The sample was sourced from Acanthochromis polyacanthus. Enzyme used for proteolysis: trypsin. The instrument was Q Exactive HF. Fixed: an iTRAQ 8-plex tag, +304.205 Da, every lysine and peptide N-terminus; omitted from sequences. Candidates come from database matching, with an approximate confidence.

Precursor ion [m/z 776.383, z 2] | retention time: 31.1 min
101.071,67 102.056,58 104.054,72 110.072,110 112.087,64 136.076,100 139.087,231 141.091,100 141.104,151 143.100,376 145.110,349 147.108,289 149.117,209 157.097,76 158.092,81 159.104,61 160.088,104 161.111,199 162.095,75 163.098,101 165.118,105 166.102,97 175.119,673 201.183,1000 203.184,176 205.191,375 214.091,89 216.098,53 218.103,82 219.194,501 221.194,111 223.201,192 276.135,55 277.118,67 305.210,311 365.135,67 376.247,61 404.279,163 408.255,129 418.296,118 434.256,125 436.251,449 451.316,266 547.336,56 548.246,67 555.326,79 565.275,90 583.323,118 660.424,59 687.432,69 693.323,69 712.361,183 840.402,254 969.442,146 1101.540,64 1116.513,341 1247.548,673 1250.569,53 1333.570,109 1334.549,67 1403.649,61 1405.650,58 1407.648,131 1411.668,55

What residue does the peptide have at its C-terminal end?
Arginine, R.

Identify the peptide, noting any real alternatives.
MFEFQNFER, probability 99%

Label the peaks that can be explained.
175.119 [y1+] | 436.251 [b1+] | 1116.513 [y8+] | 305.210 [whole tag] | 840.402 [y6+] | 712.361 [b3+] | 969.442 [y7+] | 408.255 [a1+] | 583.323 [b2+] | 565.275 [y4+] | 158.092 [y1-NH3+] | 555.326 [a2+] | 104.054 [imm. M] | 101.071 [imm. Q] | 548.246 [y4-NH3+] | 112.087 [imm. R-NH3] | 1101.540 [b6+] | 102.056 [imm. E]

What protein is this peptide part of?
Mitofusin 2 (A0A3Q1HSD9), residues 337 to 345.

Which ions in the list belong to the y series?
y1, y4, y6, y7 and y8.

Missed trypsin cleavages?
It has none.